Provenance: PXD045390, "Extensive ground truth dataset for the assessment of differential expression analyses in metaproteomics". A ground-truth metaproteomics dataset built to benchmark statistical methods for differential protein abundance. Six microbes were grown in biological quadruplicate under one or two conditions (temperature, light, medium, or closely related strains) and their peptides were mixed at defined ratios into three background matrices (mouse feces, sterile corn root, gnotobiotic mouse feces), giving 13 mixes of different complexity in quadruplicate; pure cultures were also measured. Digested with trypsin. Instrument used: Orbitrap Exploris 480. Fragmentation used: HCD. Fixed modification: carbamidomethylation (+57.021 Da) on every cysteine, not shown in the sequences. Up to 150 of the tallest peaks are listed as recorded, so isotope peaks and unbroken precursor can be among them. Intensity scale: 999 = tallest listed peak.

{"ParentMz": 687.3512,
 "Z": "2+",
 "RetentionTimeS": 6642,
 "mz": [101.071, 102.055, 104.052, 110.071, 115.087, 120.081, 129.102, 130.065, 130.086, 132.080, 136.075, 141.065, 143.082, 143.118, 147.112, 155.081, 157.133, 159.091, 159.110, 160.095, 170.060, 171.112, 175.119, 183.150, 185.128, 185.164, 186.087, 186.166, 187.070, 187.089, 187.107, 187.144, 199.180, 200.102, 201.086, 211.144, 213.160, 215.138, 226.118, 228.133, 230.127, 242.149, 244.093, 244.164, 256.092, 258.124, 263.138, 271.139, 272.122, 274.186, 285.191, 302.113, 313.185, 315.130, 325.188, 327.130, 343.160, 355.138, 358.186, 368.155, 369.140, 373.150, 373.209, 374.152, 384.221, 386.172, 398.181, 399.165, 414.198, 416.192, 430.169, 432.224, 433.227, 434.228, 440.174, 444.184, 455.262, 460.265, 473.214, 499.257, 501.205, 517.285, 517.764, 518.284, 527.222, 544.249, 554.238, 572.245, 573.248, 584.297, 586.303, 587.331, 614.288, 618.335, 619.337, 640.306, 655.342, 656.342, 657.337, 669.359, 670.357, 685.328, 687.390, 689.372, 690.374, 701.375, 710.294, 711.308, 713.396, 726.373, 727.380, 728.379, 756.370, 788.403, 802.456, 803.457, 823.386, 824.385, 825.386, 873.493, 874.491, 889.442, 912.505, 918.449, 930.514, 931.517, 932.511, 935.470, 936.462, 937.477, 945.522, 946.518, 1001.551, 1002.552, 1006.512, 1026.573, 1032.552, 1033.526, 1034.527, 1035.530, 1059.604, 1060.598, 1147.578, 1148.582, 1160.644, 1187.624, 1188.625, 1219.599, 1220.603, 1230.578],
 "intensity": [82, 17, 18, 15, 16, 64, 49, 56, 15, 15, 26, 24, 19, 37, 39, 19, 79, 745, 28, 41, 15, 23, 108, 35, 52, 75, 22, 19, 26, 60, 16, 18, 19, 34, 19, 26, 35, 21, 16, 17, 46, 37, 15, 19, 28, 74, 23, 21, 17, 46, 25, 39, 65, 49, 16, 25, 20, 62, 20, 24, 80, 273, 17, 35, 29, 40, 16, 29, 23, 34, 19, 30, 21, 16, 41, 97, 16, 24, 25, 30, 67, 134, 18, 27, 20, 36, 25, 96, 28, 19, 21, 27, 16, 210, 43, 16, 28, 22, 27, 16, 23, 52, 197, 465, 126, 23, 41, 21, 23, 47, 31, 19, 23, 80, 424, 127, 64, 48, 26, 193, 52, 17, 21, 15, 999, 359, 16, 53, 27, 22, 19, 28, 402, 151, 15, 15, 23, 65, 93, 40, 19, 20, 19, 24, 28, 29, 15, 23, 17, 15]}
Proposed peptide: ADWAGALATGWVR (99%)
Formula: C63H92N18O17 | Calculated monoisotopic mass: 1372.6888 Da | Mass error: -0.7 ppm | Share of listed intensity explained: 64% | Bond coverage: 11 of 12 | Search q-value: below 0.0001 | Residues the ladder does not order: A1-D2
Peaks accounted for:
ion	m/z
immonium W	159.09
immonium W M+1	160.10
y1	175.12
b2	187.07
AGA internal	200.10
WA-CO internal	230.13
GAL internal	242.15
WA internal	258.12
y2	274.19
DW internal	302.11
b3-H2O	355.14
b3	373.15
b3 M+1	374.15
a4	416.19
DWAG internal	430.17
b4	444.18
y3	460.27
a5	473.21
b5	501.21
y4	517.29
y4 M+1	518.28
a6	544.25
b6-H2O	554.24
b6	572.25
b6 M+1	573.25
y5	618.34
y5 M+1	619.34
a7	657.34
b7	685.33
y6	689.37
y6 M+1	690.37
b8	756.37
y7	802.46
y7 M+1	803.46
y8	873.49
y8 M+1	874.49
y9-H2O	912.51
y9	930.51
y9 M+1	931.52
y10	1001.55
y10 M+1	1002.55
y11	1187.62
y11 M+1	1188.63
Looks chimeric with: ALQAAEAAIANPLLDETSMK/3 at m/z 686.36, with y1 147.11, b2 185.13, b3 313.19, b4 384.22, b5 455.26, b7 655.34, b8 726.37, y7 823.39, y8 936.46, y9 1033.53